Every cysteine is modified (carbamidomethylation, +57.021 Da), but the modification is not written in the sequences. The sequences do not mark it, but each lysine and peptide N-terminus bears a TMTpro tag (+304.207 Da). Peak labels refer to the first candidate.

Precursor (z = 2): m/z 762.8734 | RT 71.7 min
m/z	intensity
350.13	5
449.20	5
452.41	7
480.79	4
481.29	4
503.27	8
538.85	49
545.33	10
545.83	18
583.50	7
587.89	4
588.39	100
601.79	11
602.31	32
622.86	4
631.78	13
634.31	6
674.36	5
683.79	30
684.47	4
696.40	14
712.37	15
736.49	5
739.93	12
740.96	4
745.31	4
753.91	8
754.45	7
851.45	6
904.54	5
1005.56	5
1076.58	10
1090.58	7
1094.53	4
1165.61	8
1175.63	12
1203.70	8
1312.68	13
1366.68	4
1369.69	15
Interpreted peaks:
  545.33 y5
  674.36 y6 +E
  736.49 b4
  851.45 b5 +D
  1094.53 b7 +EN
  1165.61 b8 +A
  1312.68 b9 +F
  1369.69 b10 +G
  1076.58 b7-H2O
  753.91 parent-H2O++
Peptide: NLGFDENAFGH
Estimated confidence: probable, 90%
Mods: only the fixed ones; Formula: C62[13C]7H98N16[15N]2O21; Calculated mass: 1523.7329 Da; Mass error: -0.5 ppm; Backbone bonds with an ion: 7 of 10; From protein: Phosphoglycerate kinase (pgk, A0A291Q5S5); Observed mass: 1523.732 Da; Cleavage: one end was not made by the enzyme; Residues whose order the peaks leave open: N1-F4

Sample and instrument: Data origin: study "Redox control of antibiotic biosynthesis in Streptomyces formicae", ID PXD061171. Material from Streptomyces formicae was analysed. Conditions of this sample: material: whole-cell biomass; medium: SFM agar; time: 5 days growth. The protein sample was treated with trypsin for digestion. Data were collected with CID fragmentation on Orbitrap Eclipse. Fragments were measured at unit resolution, so match them within 0.5 m/z.